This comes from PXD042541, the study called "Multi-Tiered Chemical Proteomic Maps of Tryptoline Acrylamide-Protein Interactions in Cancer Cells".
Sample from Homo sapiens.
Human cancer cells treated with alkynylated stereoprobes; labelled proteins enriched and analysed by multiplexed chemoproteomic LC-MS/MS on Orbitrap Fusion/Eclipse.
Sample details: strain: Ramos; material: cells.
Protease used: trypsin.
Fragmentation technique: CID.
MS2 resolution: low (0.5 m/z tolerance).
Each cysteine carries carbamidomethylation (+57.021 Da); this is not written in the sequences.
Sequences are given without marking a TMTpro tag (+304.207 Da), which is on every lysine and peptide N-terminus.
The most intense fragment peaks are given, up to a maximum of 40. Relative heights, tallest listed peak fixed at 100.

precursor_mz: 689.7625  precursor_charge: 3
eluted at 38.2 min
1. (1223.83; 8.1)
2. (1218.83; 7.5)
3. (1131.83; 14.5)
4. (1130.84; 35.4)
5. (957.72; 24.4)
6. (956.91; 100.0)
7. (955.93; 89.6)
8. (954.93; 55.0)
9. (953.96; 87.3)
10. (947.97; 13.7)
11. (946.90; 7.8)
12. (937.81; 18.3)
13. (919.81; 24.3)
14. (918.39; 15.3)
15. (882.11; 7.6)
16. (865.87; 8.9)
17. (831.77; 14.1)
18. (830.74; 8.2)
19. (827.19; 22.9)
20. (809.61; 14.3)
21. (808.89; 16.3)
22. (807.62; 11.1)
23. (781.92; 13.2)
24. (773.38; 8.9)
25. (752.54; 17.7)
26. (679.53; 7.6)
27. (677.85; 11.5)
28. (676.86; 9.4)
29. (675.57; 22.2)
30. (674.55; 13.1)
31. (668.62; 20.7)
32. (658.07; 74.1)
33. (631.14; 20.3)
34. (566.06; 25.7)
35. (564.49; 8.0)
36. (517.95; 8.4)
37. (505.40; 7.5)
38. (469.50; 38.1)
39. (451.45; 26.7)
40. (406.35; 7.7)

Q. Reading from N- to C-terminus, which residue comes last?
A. Lysine (K)

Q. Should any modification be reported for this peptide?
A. No, nothing to report.

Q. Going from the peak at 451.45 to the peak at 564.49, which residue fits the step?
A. Here the gap is 113.04, a match for leucine or isoleucine (L/I) with its residue mass of 113.08.

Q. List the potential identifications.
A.
* TVKPPEDQLK [99%]

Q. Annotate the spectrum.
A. 406.35 b1; 451.45 y1; 505.40 b2; 564.49 y2; 566.06 y7²⁺; 631.14 b6²⁺; 674.55 y3-H2O; 675.57 y3-NH3; 679.53 b7-H2O²⁺; 752.54 b8²⁺; 781.92 y8²⁺; 807.62 y4; 831.77 y9²⁺; 919.81 b3-H2O; 937.81 b3; 1130.84 y7

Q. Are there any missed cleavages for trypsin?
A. Missed cleavages: none.

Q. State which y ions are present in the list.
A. y1, y2, y4, y7, y8 and y9.

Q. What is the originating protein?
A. Probable helicase with zinc finger domain (HELZ, P42694), residues 1836 to 1845.